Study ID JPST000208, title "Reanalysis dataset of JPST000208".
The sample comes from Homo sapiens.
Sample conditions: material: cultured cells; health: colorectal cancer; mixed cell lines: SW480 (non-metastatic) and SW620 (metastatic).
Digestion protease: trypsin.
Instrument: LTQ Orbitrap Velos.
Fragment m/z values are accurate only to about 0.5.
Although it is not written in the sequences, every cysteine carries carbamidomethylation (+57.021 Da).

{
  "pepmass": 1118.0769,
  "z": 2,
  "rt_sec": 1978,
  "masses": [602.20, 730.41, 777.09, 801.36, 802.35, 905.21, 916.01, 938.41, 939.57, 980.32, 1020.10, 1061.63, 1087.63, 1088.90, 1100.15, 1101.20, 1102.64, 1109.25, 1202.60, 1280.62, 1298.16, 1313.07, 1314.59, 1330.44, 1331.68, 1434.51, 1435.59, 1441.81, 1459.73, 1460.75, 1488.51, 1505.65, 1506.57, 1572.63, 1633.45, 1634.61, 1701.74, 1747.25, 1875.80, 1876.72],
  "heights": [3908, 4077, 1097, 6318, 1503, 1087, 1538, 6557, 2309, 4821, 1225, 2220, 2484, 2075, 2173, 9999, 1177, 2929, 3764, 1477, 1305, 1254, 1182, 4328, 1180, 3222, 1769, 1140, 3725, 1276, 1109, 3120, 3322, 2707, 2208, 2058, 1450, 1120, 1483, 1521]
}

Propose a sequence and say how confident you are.
* LYKEELEQTYHAKLENAR (confidence 99%)

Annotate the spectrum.
602.20 (y5); 730.41 (y6); 801.36 (y7); 802.35 (y7 13C); 905.21 (b7); 916.01 (y15 2+); 938.41 (y8); 939.57 (y8 13C); 980.32 (y16 2+); 1061.63 (y17 2+); 1101.20 (y9); 1109.25 (precursor-H2O 2+); 1202.60 (y10); 1280.62 (b10-NH3); 1330.44 (y11); 1434.51 (b11); 1435.59 (b11 13C); 1459.73 (y12); 1460.75 (y12 13C); 1488.51 (b12-NH3); 1505.65 (b12); 1506.57 (b12 13C); 1572.63 (y13); 1701.74 (y14); 1875.80 (b15); 1876.72 (b15 13C)

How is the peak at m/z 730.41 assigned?
Identity of m/z 730.41: y6 - the last 6 residues (KLENAR), charge 1+.